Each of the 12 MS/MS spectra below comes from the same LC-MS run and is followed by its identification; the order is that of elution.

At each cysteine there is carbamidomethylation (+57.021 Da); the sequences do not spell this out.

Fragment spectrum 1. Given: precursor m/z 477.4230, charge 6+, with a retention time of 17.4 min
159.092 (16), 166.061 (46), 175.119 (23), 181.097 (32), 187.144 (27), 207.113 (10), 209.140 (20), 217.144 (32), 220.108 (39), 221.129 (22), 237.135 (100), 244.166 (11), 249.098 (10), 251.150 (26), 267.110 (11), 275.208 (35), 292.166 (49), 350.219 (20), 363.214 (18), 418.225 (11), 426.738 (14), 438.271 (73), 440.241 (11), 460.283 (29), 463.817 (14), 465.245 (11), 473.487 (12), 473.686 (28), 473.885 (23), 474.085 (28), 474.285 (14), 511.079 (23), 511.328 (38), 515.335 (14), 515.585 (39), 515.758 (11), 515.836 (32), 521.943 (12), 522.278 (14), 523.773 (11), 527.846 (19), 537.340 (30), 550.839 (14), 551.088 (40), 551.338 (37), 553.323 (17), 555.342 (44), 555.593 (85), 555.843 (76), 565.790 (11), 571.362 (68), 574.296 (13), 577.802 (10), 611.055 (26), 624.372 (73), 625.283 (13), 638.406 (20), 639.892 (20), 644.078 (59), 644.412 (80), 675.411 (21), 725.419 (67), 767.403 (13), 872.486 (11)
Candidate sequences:
1. VHLDKNQQTTIEHKVDTFTSVYKK (confidence 0.90)
Precursor error: +0.6 ppm | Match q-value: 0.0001 | Taxon: Drosophila melanogaster | Residues the ladder does not order: V1-H2, K5-Q7, Q8-T17
Assigned peaks: 209.140 a2 | 237.135 b2 | 275.208 y2 | 350.219 b3 | 363.214 y6^2 | 418.225 b7^2 | 438.271 y3 | 465.245 b4 | 523.773 b9-H2O^2 | 537.340 y4 | 574.296 b10-H2O^2 | 624.372 y5 | 725.419 y6 | 872.486 y7

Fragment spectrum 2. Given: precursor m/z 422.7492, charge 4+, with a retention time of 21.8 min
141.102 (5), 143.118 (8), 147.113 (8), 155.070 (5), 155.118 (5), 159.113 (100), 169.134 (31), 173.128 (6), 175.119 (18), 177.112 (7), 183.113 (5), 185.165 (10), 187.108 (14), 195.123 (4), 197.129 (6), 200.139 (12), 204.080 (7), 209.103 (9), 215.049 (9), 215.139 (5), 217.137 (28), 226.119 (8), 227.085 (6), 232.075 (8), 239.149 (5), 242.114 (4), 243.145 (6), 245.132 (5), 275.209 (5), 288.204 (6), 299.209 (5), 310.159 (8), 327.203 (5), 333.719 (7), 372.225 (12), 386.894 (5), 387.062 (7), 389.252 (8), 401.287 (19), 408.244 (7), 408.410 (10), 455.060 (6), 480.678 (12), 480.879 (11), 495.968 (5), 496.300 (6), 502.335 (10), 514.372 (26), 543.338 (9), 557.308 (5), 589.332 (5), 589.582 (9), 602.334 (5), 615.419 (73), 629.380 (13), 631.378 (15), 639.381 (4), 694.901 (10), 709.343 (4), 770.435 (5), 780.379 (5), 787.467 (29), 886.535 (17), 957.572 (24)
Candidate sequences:
1. SVIMTAKAVGVELNKK (confidence 0.99)
Precursor error: -1.5 ppm | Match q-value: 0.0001 | Taxon: Drosophila melanogaster | Residues the ladder does not order: S1-V2, T5-A6, G10-V11
Assigned peaks: 147.113 y1 | 159.113 a2 | 187.108 b2 | 275.209 y2 | 299.209 internal KAV | 327.203 internal AVGV | 372.225 y3-NH3 | 389.252 y3 | 502.335 y4 | 543.338 y10^2 | 629.380 y12^2 | 631.378 y5 | 694.901 y13^2 | 770.435 y7-NH3 | 787.467 y7 | 886.535 y8 | 957.572 y9

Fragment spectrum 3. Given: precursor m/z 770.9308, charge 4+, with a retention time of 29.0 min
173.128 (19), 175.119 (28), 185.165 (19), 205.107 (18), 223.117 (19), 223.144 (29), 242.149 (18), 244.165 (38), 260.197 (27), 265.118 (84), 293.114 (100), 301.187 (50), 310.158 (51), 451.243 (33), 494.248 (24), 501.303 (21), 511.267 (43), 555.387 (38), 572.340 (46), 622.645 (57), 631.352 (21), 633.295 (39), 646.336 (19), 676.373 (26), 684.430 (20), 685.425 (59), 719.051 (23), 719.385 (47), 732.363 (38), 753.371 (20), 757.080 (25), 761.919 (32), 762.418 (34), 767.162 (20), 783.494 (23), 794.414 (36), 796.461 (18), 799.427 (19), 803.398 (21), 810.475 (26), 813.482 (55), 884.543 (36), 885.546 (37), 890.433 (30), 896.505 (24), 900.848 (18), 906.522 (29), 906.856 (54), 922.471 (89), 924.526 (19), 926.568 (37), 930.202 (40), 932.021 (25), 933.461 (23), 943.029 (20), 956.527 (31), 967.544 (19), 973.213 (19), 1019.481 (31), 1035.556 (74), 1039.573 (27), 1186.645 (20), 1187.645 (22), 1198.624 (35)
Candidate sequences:
1. YEAPLVNTRLRKAYVHNELQIASIGPK (confidence 0.90)
Precursor error: +0.3 ppm | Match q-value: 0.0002 | Residues the ladder does not order: P4-H16, N17-E18, S23-I24, P26-K27
Assigned peaks: 242.149 y5-H2O^2 | 244.165 y2 | 265.118 a2 | 293.114 b2 | 301.187 y3 | 501.303 y5 | 572.340 y6 | 685.425 y7 | 719.051 b18^3 | 719.385 b18^3+i | 796.461 y8-NH3 | 799.427 b20^3 | 813.482 y8 | 906.522 y24^3 | 906.856 y24^3+i | 926.568 y9 | 930.202 y25^3 | 956.527 b16^2 | 973.213 y26^3

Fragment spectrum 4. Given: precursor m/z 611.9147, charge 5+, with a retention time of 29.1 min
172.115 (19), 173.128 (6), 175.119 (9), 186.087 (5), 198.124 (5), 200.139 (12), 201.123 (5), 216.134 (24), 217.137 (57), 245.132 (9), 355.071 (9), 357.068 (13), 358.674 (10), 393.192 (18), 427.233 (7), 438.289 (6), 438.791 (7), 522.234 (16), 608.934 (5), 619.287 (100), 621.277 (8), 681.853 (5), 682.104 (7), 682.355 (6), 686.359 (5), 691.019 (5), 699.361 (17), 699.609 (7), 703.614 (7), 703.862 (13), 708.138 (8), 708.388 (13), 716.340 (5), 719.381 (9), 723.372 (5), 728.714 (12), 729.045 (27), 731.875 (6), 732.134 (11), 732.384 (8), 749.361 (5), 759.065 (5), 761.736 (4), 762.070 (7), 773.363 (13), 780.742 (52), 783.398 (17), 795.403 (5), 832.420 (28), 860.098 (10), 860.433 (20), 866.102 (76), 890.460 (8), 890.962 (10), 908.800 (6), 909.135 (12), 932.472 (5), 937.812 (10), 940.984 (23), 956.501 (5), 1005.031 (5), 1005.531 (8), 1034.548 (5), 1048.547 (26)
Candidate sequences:
1. MISKTFYQQLRSSERQSLVGPPESMR (confidence 0.99)
Precursor error: -0.3 ppm | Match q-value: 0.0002 | Taxon: Drosophila melanogaster | Residues the ladder does not order: M1-I2, Q9-S17, S24-M25
Assigned peaks: 173.128 internal IS-CO | 175.119 y1 | 198.124 internal SK-H2O | 201.123 internal IS | 216.134 internal SK | 217.137 a2 | 245.132 b2 | 358.674 y6^2 | 393.192 y3 | 522.234 y4 | 619.287 y5 | 686.359 y18^3 | 691.019 b17^3 | 716.340 y6 | 728.714 b18^3 | 729.045 y19^3 | 761.736 b19^3 | 762.070 b19^3+i | 773.363 y7 | 780.742 b20^3 | 783.398 y20^3 | 832.420 y21^3 | 866.102 y22^3 | 908.800 y23^3 | 909.135 y23^3+i | 937.812 y24^3

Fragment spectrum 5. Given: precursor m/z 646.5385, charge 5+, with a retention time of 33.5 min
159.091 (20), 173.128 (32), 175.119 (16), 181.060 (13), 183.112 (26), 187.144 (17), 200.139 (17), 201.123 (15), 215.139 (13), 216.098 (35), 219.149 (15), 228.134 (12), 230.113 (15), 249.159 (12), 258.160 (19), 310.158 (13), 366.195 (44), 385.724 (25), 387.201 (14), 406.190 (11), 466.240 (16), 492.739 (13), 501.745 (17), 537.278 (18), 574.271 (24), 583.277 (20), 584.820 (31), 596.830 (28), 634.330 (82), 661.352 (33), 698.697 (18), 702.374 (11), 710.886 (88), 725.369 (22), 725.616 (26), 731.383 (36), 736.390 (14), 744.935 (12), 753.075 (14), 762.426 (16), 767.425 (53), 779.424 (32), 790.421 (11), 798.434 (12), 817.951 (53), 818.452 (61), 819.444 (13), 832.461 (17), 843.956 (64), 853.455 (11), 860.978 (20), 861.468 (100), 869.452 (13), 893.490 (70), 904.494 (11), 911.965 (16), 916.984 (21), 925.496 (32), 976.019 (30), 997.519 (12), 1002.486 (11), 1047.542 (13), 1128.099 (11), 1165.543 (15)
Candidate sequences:
1. YPCPRAATFTLTQSTIVEKRLTQNNYR (confidence 0.90)
Precursor error: +1.6 ppm | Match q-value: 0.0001 | Residues the ladder does not order: Y1-P4, R5-T10, K19-Y26
Assigned peaks: 175.119 y1 | 574.271 b10-H2O^2 | 583.277 b10^2 | 596.830 y9^2 | 661.352 y10^2 | 702.374 y11-NH3^2 | 710.886 y11^2 | 767.425 y12^2 | 817.951 y13^2 | 818.452 y13^2+i | 861.468 y14^2 | 904.494 y23^3 | 916.984 y15-NH3^2 | 925.496 y15^2 | 976.019 y16^2 | 1165.543 b10
Likely interfering peptide: AAVHSQLTLLIRGQYSNPPAYGAR/4 at m/z 646.60, with 466.240 b5 | 537.278 y5 | 634.330 y6 | 731.383 y7

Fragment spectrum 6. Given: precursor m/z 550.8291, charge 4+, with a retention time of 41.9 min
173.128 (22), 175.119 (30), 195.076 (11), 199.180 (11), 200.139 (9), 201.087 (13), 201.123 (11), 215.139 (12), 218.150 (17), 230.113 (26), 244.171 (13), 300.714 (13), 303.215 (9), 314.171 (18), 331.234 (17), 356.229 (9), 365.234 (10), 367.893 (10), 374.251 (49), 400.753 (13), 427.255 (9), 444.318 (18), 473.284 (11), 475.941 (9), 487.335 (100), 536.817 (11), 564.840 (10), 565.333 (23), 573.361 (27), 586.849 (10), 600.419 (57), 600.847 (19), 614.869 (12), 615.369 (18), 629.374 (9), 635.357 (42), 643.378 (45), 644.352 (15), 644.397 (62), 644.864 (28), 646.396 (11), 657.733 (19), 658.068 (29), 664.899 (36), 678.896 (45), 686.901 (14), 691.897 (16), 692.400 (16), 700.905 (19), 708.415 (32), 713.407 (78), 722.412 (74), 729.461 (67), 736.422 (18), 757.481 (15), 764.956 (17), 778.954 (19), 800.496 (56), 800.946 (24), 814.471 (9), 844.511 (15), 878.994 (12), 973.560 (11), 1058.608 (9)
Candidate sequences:
1. TQKFQRAIVGASLAEILAKR (confidence 0.99)
Precursor error: +1.0 ppm | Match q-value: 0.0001 | Taxon: Drosophila melanogaster | Residues the ladder does not order: T1-Q2, K3-I8, S12-L13
Assigned peaks: 173.128 internal SL-CO | 175.119 y1 | 200.139 internal AK | 201.087 internal AE | 201.123 internal SL | 230.113 b2 | 244.171 y4^2 | 300.714 y5^2 | 303.215 y2 | 314.171 internal LAE | 356.229 y6-H2O^2 | 365.234 y6^2 | 374.251 y3 | 400.753 y7^2 | 427.255 internal LAEI | 487.335 y4 | 536.817 b9^2 | 564.840 y11^2 | 565.333 b10^2 | 600.419 y5 | 600.847 b11^2 | 635.357 b12-H2O^2 | 657.733 y18^3 | 658.068 y18^3+i | 691.897 b13-H2O^2 | 692.400 b13-H2O^2+i | 700.905 b13^2 | 729.461 y6 | 736.422 b14^2 | 800.496 y7 | 800.946 b15^2 | 973.560 b8

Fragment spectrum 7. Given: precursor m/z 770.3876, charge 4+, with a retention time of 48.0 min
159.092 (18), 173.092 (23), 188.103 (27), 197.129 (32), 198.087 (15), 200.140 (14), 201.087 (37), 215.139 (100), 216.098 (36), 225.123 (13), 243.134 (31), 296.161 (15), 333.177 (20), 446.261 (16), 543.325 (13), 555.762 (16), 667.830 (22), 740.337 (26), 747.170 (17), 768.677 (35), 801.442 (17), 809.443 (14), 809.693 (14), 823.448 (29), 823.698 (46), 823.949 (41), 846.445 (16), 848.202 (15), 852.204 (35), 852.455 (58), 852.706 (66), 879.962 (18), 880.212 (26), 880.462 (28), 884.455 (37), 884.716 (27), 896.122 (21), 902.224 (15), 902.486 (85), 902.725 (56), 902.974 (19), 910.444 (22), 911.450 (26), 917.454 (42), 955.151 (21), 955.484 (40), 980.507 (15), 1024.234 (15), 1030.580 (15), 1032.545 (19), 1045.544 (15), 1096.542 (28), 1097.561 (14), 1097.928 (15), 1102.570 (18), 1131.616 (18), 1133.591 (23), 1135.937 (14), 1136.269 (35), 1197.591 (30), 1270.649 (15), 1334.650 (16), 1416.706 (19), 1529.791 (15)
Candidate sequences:
1. NTLTGLARGDAEFVDAIHTSVYGM(ox)GTPIR (confidence 0.90)
Precursor error: -0.9 ppm | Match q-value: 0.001 | Taxon: Drosophila melanogaster | Residues the ladder does not order: N1-T2, T4-I17, S20-V21, Y22-M24, G25-R29
Assigned peaks: 188.103 a2 | 198.087 b2-H2O | 216.098 b2 | 543.325 y5 | 667.830 y12^2 | 846.445 y8-CH4SO | 910.444 y8 | 917.454 y26^3 | 955.151 y27^3 | 955.484 y27^3+i | 1032.545 y10-CH4SO | 1096.542 y10 | 1133.591 y11-CH4SO | 1197.591 y11 | 1270.649 y12-CH4SO | 1334.650 y12

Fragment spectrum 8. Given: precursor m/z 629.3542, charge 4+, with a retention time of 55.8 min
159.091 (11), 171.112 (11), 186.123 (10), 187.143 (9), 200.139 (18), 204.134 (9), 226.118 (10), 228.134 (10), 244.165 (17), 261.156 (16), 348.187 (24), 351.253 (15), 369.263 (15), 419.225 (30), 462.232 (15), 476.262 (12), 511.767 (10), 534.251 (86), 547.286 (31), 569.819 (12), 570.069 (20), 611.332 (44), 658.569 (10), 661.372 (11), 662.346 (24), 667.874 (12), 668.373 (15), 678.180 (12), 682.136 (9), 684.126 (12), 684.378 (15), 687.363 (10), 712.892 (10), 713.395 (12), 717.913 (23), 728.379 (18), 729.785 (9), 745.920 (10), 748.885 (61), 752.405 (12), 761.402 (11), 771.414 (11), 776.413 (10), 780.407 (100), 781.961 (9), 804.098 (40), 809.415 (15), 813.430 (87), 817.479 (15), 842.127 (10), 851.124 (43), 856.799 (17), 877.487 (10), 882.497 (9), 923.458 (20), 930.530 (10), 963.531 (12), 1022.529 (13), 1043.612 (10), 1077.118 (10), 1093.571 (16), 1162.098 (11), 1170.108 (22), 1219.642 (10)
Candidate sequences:
1. HPQLLYEAKLYRILSGGVGFPR (confidence 0.90)
Precursor error: -1.2 ppm | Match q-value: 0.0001 | Taxon: Drosophila melanogaster | Residues the ladder does not order: H1-L4, Y11-R22
Assigned peaks: 476.262 b4 | 661.372 y12^2 | 717.913 y13^2 | 752.405 b6 | 781.961 y14^2 | 817.479 y15^2 | 963.531 y17^2

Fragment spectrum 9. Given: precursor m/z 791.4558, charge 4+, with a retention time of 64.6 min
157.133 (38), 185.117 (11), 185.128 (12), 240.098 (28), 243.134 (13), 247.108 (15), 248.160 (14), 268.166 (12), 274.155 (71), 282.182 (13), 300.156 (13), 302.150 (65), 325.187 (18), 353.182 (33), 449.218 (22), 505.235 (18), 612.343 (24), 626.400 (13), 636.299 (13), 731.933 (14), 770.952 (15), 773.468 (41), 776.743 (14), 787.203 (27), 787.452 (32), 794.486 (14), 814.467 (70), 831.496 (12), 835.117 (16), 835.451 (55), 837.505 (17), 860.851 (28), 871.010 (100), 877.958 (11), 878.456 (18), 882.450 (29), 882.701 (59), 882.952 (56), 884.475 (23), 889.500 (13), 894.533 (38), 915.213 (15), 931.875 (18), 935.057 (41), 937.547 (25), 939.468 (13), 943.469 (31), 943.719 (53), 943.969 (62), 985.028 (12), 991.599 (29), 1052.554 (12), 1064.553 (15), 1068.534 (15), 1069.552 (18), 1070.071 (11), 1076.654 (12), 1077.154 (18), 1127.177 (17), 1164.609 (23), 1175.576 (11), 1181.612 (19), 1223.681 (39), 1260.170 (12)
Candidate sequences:
1. (pyro)-QQLETAQKTGILKISLQRLQEFPLQLR (confidence 0.99)
Precursor error: +0.5 ppm | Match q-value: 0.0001 | Taxon: Drosophila melanogaster | Residues the ladder does not order: Q1-Q2, A6-Q7, L16-E21, P23-R27
Assigned peaks: 240.098 b2 | 325.187 a3 | 353.182 b3 | 626.400 y5 | 636.299 b6-H2O | 770.952 y12^2 | 773.468 y6 | 787.203 precursor-NH3^4 | 787.452 precursor-NH3^4+i | 794.486 y20^3 | 814.467 y13^2 | 860.851 y22^3 | 871.010 y14^2 | 894.533 y23^3 | 935.057 y15^2 | 937.547 y24^3 | 991.599 y16^2 | 1068.534 b10 | 1076.654 y18^2 | 1077.154 y18^2+i | 1127.177 y19^2 | 1181.612 b11

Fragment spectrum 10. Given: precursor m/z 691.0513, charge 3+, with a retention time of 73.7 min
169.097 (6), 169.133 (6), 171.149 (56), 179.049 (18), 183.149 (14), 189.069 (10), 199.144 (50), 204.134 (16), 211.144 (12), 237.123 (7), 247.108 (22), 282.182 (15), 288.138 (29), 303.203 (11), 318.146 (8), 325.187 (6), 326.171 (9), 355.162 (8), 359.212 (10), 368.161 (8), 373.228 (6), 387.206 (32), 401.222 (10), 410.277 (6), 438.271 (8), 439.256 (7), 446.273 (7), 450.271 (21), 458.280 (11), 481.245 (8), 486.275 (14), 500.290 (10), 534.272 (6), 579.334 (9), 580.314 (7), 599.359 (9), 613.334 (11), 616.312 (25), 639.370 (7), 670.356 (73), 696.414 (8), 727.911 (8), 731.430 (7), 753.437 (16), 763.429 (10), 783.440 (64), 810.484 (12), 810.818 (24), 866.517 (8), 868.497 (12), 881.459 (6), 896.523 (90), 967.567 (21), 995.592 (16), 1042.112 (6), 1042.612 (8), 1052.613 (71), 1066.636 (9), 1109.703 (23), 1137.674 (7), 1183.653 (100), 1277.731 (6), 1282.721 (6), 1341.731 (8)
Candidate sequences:
1. YTAPLAIGM(ox)AVTLGHLGTIR (confidence 0.90)
Precursor error: +1.2 ppm | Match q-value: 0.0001 | Taxon: Drosophila melanogaster | Residues the ladder does not order: Y1-A3, P4-L5, G8-M9, H15-L16, G17-R20
Assigned peaks: 237.123 a2 | 247.108 b2-H2O | 318.146 b3-H2O | 446.273 y4 | 579.334 y17^3 | 696.414 y6 | 727.911 y14^2 | 731.430 y15-CH4SO^2 | 753.437 y7 | 763.429 y15^2 | 866.517 y8 | 868.497 y17^2 | 967.567 y9 | 1066.636 y10 | 1137.674 y11 | 1277.731 y13-CH4SO | 1341.731 y13
Likely interfering peptide: VVMGVILGYFVGK/2 at m/z 691.40, with 199.144 b2 | 204.134 y2 | 303.203 y3 | 387.206 b4 | 450.271 y4 | 486.275 b5 | 599.359 b6 | 613.334 y5 | 670.356 y6 | 783.440 y7 | 896.523 y8 | 995.592 y9 | 1052.613 y10 | 1183.653 y11 | 1282.721 y12

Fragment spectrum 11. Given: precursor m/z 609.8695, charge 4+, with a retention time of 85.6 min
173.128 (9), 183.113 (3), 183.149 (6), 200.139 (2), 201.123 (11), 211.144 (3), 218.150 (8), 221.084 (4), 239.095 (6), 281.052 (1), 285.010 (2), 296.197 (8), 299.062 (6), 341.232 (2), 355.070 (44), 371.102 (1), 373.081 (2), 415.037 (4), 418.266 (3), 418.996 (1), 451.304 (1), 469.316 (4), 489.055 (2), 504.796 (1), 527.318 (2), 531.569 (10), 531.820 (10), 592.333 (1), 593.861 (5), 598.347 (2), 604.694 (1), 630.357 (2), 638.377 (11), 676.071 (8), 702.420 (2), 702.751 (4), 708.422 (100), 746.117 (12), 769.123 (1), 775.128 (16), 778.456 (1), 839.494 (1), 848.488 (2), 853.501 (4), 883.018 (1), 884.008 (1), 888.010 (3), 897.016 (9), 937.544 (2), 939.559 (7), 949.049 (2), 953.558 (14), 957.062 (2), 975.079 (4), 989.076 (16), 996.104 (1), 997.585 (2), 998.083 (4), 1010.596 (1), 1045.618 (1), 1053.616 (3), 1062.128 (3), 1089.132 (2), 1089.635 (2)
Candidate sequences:
1. LSIPITVRQLEAVIRISESLAK (confidence 0.90)
Precursor error: +0.6 ppm | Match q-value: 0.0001 | Taxon: Drosophila melanogaster | Residues the ladder does not order: V7-E11, A12-E18, A21-K22
Assigned peaks: 173.128 a2 | 183.113 b2-H2O | 183.149 internal IP-CO | 200.139 y2-H2O | 201.123 b2 | 211.144 internal IP | 218.150 y2 | 296.197 b3-H2O | 418.266 y4 | 531.569 y19^4 | 531.820 y19^4+i | 593.861 y11^2 | 604.694 y16^3 | 638.377 y17^3 | 676.071 y18^3 | 702.420 b13-NH3^2 | 702.751 b19^3 | 708.422 y19^3 | 746.117 y20^3 | 775.128 y21^3 | 848.488 y15-NH3^2 | 957.062 y17^2 | 1053.616 b19^2 | 1062.128 y19^2

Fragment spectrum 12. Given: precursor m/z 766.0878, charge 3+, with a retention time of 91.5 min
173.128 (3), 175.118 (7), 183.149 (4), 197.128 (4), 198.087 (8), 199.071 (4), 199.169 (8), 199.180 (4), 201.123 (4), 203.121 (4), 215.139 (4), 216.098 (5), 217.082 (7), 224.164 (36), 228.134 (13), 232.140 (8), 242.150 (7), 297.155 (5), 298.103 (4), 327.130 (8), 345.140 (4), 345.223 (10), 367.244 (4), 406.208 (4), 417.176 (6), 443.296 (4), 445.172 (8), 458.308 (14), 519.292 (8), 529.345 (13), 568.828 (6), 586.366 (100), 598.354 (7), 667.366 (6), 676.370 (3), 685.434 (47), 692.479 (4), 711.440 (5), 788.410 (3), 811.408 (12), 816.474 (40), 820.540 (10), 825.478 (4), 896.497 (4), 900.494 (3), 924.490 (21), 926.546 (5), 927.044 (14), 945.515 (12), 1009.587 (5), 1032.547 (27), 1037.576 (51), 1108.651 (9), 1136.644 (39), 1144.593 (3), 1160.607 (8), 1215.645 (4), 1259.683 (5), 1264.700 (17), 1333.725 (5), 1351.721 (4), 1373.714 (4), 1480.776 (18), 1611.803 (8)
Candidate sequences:
1. (pyro)-QADFPLRILVQSEMVGAIIGR (confidence 0.99)
Precursor error: +0.3 ppm | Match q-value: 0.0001 | Taxon: Drosophila melanogaster | Residues the ladder does not order: Q1-D3, P5-R7
Assigned peaks: 175.118 y1 | 198.087 internal QS-H2O | 199.071 internal SE-H2O | 216.098 internal QS | 217.082 internal SE | 228.134 internal VQ | 232.140 y2 | 242.150 internal GAI | 298.103 b3 | 327.130 internal QSE-H2O | 345.140 internal QSE | 345.223 y3 | 367.244 internal PLR | 406.208 b7^2 | 417.176 a4 | 445.172 b4 | 458.308 y4 | 519.292 b9^2 | 529.345 y5 | 568.828 b10^2 | 586.366 y6 | 667.366 b12-H2O^2 | 676.370 b12^2 | 685.434 y7 | 692.479 internal PLRILV | 811.408 b7 | 816.474 y8 | 896.497 a8 | 924.490 b8 | 926.546 y17^2 | 945.515 y9 | 1009.587 a9 | 1032.547 y10 | 1037.576 b9 | 1108.651 a10 | 1136.644 b10 | 1160.607 y11 | 1259.683 y12 | 1264.700 b11 | 1333.725 b12-H2O | 1480.776 b13 | 1611.803 b14

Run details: The sample under study is from Drosophila melanogaster. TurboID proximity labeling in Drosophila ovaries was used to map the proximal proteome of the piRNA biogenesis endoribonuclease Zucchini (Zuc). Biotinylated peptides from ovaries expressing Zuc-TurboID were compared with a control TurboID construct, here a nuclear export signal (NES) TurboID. Ovaries lysed in SDS, acetone precipitated, urea denatured, reduced, alkylated, trypsin digested; biotinylated peptides enriched on streptavidin beads and eluted with acetonitrile/TFA; label-free LC-MS/MS on Orbitrap Eclipse. Sample details: material: ovary; genotype: transgenic Zucchini-TurboID; treatment: bait: Zucchini-TurboID; extract: streptavidin-enriched biotinylated peptides. Digested with trypsin. Spectra from Orbitrap Eclipse, fragmentation method HCD.